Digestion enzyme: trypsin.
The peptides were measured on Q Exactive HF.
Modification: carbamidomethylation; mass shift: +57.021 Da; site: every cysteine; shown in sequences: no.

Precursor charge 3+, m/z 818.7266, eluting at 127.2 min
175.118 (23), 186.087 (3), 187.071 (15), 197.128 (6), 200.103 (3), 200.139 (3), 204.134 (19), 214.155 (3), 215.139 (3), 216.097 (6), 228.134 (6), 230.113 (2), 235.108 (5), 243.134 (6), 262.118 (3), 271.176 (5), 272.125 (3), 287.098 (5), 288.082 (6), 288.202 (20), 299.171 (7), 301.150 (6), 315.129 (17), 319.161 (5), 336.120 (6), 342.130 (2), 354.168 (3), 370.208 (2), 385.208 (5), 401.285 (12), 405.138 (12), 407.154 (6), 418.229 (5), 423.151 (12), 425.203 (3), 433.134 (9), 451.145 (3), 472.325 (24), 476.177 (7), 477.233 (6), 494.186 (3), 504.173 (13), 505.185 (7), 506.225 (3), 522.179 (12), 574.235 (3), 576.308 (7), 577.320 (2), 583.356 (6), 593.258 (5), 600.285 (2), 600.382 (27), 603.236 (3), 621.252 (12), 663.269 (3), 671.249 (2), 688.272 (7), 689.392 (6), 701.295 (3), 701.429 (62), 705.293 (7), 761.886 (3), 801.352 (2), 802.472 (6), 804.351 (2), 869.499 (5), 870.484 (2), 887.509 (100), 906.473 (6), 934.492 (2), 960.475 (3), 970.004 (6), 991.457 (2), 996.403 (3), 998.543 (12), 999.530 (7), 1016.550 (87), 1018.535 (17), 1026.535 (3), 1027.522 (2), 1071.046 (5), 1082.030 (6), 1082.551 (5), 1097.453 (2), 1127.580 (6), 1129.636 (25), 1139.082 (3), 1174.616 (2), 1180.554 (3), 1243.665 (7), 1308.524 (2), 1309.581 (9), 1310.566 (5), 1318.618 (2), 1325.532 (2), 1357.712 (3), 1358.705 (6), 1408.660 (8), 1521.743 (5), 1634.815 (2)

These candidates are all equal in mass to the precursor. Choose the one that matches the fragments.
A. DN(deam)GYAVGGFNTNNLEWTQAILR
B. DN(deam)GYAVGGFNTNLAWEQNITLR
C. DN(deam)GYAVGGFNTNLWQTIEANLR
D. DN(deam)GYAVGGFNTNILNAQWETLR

The answer is A. b and y ion matches: 17 for A, 10 for B, 10 for C and 10 for D.

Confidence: 95%
Peak identities: 175.118 -> y1+, 200.103 -> internal QA, 200.139 -> internal NL-CO, 215.139 -> internal LE-CO, 216.097 -> internal NT, 228.134 -> internal NL, 230.113 -> internal TQ, 235.108 -> internal YA, 243.134 -> internal LE, 262.118 -> internal FN, 271.176 -> y2-NH3+, 288.082 -> b3+, 288.202 -> y2+, 301.150 -> internal TQA, 336.120 -> internal N(deam)GY, 401.285 -> y3+, 407.154 -> internal N(deam)GYA, 423.151 -> a4+, 433.134 -> b4-H2O+, 451.145 -> b4+, 472.325 -> y4+, 494.186 -> a5+, 504.173 -> b5-H2O+, 522.179 -> b5+, 583.356 -> y5-NH3+, 593.258 -> a6+, 600.382 -> y5+, 603.236 -> b6-H2O+, 621.252 -> b6+, 701.429 -> y6+, 869.499 -> y7-H2O+, 870.484 -> y7-NH3+, 887.509 -> y7+, 996.403 -> b10+, 998.543 -> y8-H2O+, 999.530 -> y8-NH3+, 1016.550 -> y8+, 1097.453 -> b11+, 1129.636 -> y9+, 1325.532 -> b13+, 1357.712 -> y11+